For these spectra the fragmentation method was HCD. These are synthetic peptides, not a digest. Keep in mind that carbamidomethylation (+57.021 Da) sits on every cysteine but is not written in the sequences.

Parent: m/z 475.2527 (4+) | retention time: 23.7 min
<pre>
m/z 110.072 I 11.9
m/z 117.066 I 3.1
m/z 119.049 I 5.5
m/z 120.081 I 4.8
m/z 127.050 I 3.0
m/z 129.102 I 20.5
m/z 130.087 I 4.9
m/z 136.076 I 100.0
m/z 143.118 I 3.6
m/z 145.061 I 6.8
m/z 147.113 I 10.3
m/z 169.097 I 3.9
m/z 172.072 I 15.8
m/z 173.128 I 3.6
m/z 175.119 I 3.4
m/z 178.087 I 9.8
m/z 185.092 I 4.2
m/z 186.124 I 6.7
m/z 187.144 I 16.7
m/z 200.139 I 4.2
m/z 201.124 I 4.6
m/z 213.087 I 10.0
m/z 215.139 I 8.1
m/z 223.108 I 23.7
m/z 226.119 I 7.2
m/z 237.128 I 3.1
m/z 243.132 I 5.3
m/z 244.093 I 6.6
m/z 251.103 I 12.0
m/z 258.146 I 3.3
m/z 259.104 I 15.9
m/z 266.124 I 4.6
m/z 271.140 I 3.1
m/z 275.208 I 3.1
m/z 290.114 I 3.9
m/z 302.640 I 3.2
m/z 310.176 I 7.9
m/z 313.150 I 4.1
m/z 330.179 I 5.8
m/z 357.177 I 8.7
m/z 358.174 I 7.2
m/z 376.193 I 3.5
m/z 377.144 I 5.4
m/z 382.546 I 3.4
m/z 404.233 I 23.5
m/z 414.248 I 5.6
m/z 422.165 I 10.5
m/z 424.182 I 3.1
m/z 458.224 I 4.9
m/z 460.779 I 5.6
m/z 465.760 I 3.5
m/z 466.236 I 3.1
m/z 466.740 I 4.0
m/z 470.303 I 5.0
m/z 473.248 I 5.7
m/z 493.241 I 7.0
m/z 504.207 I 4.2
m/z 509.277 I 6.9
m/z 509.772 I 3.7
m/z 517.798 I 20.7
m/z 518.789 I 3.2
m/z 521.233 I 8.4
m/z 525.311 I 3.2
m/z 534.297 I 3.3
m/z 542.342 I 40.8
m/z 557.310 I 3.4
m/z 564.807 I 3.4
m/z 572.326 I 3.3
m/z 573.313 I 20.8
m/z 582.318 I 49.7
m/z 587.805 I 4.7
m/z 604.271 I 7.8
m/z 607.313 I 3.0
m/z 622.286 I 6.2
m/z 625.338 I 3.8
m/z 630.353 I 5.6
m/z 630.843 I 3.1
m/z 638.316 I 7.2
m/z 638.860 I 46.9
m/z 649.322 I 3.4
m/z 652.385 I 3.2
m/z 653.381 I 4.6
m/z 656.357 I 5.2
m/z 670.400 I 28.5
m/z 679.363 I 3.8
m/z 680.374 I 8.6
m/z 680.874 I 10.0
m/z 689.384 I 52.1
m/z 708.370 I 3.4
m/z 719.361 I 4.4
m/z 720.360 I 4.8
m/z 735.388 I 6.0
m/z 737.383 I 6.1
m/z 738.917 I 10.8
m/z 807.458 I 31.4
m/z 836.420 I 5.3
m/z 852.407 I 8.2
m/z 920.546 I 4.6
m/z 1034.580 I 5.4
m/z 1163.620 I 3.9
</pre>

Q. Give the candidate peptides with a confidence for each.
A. YSGNVTIENIHQPRAAK, 0.99

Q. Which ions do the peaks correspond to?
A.
147.113  y1
542.342  y5
670.400  y6
807.458  y7
404.233  y7++
920.546  y8
460.779  y8++
1034.580  y9
517.798  y9++
1163.620  y10
582.318  y10++
638.860  y11++
689.384  y12++
738.917  y13++
251.103  b2
422.165  b4
521.233  b5
622.286  b6
129.102  y1-H2O
130.087  y1-NH3
200.139  y2-H2O
201.124  y2-NH3
525.311  y5-NH3
653.381  y6-NH3
573.313  y10-H2O++
630.353  y11-NH3++
680.374  y12-H2O++
680.874  y12-NH3++
290.114  b3-H2O
504.207  b5-NH3
604.271  b6-H2O
223.108  a2
493.241  a5
117.066  int. SG-CO
127.050  int. SG-H2O
145.061  int. SG
172.072  int. GN
187.144  int. TI-CO
215.139  int. TI
226.119  int. QP
243.132  int. IE
244.093  int. EN
259.104  int. SGN
266.124  int. HQ
271.140  int. GNV
357.177  int. IEN
358.174  int. SGNV
458.224  int. TIEN
110.072  imm(H)
136.076  imm(Y)

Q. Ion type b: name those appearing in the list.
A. b2, b4, b5 and b6.